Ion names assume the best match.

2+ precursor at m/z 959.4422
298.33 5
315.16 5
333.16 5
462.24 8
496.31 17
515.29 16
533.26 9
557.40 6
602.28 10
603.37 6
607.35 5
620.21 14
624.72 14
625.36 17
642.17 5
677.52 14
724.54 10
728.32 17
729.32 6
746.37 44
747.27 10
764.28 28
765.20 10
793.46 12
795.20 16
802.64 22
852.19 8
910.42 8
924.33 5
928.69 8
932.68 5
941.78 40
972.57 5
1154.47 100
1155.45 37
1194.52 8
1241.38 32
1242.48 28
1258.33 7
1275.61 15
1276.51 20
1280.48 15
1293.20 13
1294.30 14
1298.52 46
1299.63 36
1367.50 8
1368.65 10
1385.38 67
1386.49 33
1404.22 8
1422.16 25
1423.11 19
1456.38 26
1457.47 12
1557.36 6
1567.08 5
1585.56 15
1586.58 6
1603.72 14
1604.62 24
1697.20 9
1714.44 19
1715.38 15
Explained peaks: 333.16 [y3]; 496.31 [y4]; 625.36 [y5]; 795.20 [y7]; 910.42 [y8]; 1154.47 [y10]; 1241.38 [y11]; 1298.52 [y12]; 1385.38 [y13]; 1456.38 [y14]; 1603.72 [y15]; 802.64 [y15^2]; 852.19 [y16^2]; 462.24 [b5]; 533.26 [b6]; 620.21 [b7]; 764.28 [b9]; 1194.52 [b13]; 1585.56 [b16]; 1714.44 [b17]; 1280.48 [y12-H2O]; 1367.50 [y13-H2O]; 515.29 [b6-H2O]; 602.28 [b7-H2O]; 746.37 [b9-H2O]; 1275.61 [b14-H2O]; 747.27 [b9-H2O iso1]; 765.20 [b9 iso1]; 1155.45 [y10 iso1]; 1242.48 [y11 iso1]; 1299.63 [y12 iso1]; 1386.49 [y13 iso1]; 1457.47 [y14 iso1]; 1715.38 [b17 iso1]
Suggested sequence: GSAVFASGSPFDAVEYEGK
Conf.: secure, 99%
Alternative assignments: none
Modified residues: none
Chemical formula: C86H124N20O30
Calculated monoisotopic mass: 1916.8792 Da
Precursor error: -4.9 ppm
Bond coverage: 14 of 18
Measured neutral mass: 1916.870 Da
Residues the ladder does not order: G1-A3, P10-F11, G18-K19

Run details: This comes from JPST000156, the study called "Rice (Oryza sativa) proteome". Species of origin: Oryza sativa. Conditions of this sample: material: undifferentiated cultured cells; extract: tryptic digest; fraction: IEF fraction 1. The digesting enzyme was trypsin. Measured on LTQ Orbitrap. Fragments were measured at unit resolution, so match them within 0.5 m/z.